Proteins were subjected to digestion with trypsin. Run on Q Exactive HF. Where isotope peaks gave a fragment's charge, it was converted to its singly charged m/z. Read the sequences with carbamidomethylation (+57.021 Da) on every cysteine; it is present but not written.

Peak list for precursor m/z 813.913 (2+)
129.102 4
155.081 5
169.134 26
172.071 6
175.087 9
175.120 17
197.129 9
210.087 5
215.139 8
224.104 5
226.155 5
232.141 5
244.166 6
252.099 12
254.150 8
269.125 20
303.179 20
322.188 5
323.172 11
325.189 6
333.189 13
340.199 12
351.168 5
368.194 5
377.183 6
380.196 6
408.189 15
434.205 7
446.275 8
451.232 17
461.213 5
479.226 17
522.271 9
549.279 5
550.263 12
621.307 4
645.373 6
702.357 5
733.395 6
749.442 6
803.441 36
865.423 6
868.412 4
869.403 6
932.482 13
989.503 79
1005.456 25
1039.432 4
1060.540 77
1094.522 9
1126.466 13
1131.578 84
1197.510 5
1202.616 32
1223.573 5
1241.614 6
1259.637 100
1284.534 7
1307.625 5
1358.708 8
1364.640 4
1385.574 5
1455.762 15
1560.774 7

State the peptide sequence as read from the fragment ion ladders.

The precursor at m/z 813.913, charge 2+, has a neutral mass of 1625.811 Da.

The y ladder begins at 19.018 (water plus a proton) and is read from the C-terminus:
y1 175.120: +156.102 = R
y2 232.141: +57.021 = G
y3 333.189: +101.048 = T
y4 446.275: +113.086 = L/I
y6 645.373: +199.098 = a gap that could be A + Q
y8 803.441: +158.068 = a gap that could be A + S, or G + T
y9 932.482: +129.041 = E
y10 989.503: +57.021 = G
y11 1060.540: +71.037 = A
y12 1131.578: +71.038 = A
y13 1202.616: +71.038 = A
y14 1259.637: +57.021 = G
y15 1358.708: +99.071 = V
y16 1455.762: +97.054 = P
Final y -> MH+: 171.06 = a gap that could be G + N

Series: b; read from: N-terminus; start: a proton (1.007):
b2 172.071: +171.064 = a gap that could be G + N
b3 269.125: +97.054 = P
b4 368.194: +99.069 = V

From these steps alone: {171.064}PVGAAAGE{158.068}{199.098}LTGR. L = Leu or Ile.

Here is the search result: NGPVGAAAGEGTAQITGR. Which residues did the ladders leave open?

171.064 Da is NG, whose residues add up to 171.064.
158.068 Da is GT, whose residues add up to 158.069.
199.098 Da is AQ, whose residues add up to 199.096.
The peptide's calculated mass is 1625.812 Da.

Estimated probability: 99%
Marked peaks:
175.120  y1
232.141  y2
333.189  y3
446.275  y4
645.373  y6
803.441  y8
932.482  y9
989.503  y10
1060.540  y11
1131.578  y12
1202.616  y13
1259.637  y14
1358.708  y15
1455.762  y16
172.071  b2
269.125  b3
368.194  b4
252.099  b3-NH3
351.168  b4-NH3
408.189  b5-NH3
479.226  b6-NH3
549.279  b7-H2O
550.263  b7-NH3
621.307  b8-NH3
340.199  a4
155.081  GP internal
169.134  PV-CO internal
197.129  PV internal
215.139  IT internal
254.150  GPV internal
325.189  PVGA internal